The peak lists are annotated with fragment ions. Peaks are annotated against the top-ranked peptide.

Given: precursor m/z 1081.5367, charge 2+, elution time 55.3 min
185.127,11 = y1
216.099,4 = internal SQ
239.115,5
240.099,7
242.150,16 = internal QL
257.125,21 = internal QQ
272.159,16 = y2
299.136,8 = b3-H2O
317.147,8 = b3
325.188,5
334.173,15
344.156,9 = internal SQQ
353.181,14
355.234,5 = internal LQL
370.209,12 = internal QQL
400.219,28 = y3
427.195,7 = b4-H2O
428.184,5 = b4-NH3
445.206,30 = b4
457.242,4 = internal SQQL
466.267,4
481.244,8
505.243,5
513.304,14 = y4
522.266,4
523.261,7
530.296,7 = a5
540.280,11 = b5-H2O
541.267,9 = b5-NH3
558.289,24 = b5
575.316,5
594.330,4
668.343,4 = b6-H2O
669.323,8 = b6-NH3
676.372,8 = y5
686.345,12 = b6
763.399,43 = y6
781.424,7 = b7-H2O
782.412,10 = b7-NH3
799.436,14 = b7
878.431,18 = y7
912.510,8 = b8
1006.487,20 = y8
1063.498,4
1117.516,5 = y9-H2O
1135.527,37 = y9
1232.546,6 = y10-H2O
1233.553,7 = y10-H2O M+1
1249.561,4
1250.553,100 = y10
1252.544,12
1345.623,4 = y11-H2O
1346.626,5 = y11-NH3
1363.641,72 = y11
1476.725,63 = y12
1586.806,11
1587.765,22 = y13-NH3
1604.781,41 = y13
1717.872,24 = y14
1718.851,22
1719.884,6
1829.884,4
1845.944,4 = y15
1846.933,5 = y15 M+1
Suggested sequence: TSQQLQLIDEQDSYIQSR[+10.0083] (confident)
Modified residues: a heavy SILAC label on R18 | Calculated monoisotopic mass: 2161.0527 Da | Precursor error: +2.9 ppm | Matched intensity: 85% | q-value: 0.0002 | Source protein: Syntaxin-5 (STX5, Q13190) | Organism: Homo sapiens | Observed mass: 2161.059 Da | Order not fixed by the main ion series: T1-Q3

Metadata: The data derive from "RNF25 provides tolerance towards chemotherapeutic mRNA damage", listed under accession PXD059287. The material is from Homo sapiens. Sample conditions: strain: HAP1; material: cells; dose: 5 µM; time: 4 hours; extract: diGly (ubiquitin remnant) peptide enrichment. enzyme=trypsin. Recorded with HCD fragmentation (instrument: Q Exactive Plus).